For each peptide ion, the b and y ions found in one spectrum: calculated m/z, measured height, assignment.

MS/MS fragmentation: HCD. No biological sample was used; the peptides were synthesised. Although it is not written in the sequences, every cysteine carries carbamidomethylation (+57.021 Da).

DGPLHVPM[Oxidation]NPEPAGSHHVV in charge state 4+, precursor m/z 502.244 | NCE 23
{118.086, 11} y1
{173.056, 16} b2
{217.155, 4} y2
{270.108, 2} b3
{310.164, 3} b6^2+
{318.167, 3} y6^2+
{343.842, 42} y10^3+
{358.690, 6} b7^2+
{402.212, 80} y8^2+
{432.208, 27} b8^2+
{463.219, 33} y13^3+
{466.733, 5} y9^2+
{489.229, 46} b9^2+
{491.272, 6} y4
{496.242, 6} y14^3+
{515.259, 100} y10^2+
{520.251, 7} b5
{537.755, 6} b10^2+
{541.928, 6} y15^3+
{572.281, 34} y11^2+
{579.623, 7} y16^3+
{597.274, 3} b17^3+
{611.974, 50} y17^3+
{619.320, 20} b6
{630.981, 9} y18^3+
{635.326, 13} y6
{645.798, 5} y12^2+
{694.325, 9} y13^2+
{706.363, 6} y7
{803.416, 57} y8
{863.408, 6} b8
{977.451, 11} b9

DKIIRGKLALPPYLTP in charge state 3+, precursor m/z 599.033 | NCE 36
{116.071, 100} y1
{217.118, 30} y2
{244.129, 5} b2
{357.213, 7} b3
{462.803, 3} b8^2+
{470.297, 8} b4
{498.322, 3} b9^2+
{554.864, 4} b10^2+
{603.390, 9} b11^2+
{626.398, 3} b5
{651.916, 5} b12^2+
{719.943, 15} y13^2+
{733.448, 34} b13^2+
{776.485, 12} y14^2+
{789.990, 14} b14^2+
{811.515, 2} b7
{840.514, 6} b15^2+
{840.532, 6} y15^2+
{924.599, 2} b8
{995.636, 5} b9
{1108.720, 12} b10

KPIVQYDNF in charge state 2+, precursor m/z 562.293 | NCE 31
{166.086, 100} y1
{226.155, 20} b2
{280.129, 31} y2
{339.239, 60} b3
{438.307, 63} b4
{566.366, 79} b5
{729.429, 44} b6
{844.456, 71} b7
{958.499, 60} b8